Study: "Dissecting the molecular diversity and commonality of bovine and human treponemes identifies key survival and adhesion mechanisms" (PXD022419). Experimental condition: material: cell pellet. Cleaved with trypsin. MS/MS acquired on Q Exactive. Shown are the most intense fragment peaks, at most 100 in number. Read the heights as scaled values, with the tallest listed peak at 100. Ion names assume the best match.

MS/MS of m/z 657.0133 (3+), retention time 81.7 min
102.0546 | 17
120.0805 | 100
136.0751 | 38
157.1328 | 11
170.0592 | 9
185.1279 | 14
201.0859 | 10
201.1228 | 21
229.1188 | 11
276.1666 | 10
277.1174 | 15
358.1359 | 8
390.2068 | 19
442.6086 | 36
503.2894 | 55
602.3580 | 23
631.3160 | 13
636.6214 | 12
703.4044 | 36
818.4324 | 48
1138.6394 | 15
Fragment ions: 276.1666 y2, 390.2068 y3, 503.2894 y4, 602.3580 y5, 703.4044 y6, 818.4324 y7, 185.1279 b2, 157.1328 a2, 201.0859 internal-AE, 201.1228 internal-TV, 229.1188 internal-ID, 277.1174 internal-FE, 102.0546 imm E, 120.0805 imm F, 136.0751 imm Y
Candidate: IAEYTALFEIDTVLNTR (fairly high)
Mods: none
Elemental formula: C89H141N21O29
Theoretical neutral mass: 1968.0204 Da
Error: -1.2 ppm
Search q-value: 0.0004
From protein: ABC transporter domain-containing protein (HMPREF9195_01920, A0AA87TEG0)
Location: 115-131
Stretches of unproven order: I1-A2, E3-I10, T16-R17